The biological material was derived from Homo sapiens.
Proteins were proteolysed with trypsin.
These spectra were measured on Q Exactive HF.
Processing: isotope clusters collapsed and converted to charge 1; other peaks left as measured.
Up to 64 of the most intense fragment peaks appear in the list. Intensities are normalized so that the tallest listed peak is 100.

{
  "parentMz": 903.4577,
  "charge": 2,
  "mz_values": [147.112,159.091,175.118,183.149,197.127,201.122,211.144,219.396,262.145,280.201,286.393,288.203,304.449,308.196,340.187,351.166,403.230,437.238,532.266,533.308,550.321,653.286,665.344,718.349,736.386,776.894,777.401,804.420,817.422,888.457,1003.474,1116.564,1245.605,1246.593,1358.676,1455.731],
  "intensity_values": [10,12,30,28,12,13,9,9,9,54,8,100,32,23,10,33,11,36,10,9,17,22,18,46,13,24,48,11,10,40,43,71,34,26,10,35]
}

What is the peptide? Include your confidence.
(pyro)-QAAPPIELDAVWEDIR
Probability: 99%

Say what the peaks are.
288.20 y2, 1116.56 y9, 718.35 y5, 1003.47 y8, 888.46 y7, 437.24 internal PPIE, 1455.73 y12, 1245.61 y10, 351.17 b4, 175.12 y1, 183.15 internal PI-CO, 776.89 y13²⁺, 308.20 internal PPI, 665.34 internal PPIELD, 550.32 internal PPIEL, 159.09 immonium W, 403.23 y3, 340.19 internal PIE, 532.27 y4, 1358.68 y11, 817.42 y6, 211.14 internal PI

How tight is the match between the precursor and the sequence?
The error is +0.7 ppm, given a calculated m/z of 903.4571.

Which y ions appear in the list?
y1, y2, y3, y4, y5, y6, y7, y8, y9, y10, y11, y12 and y13.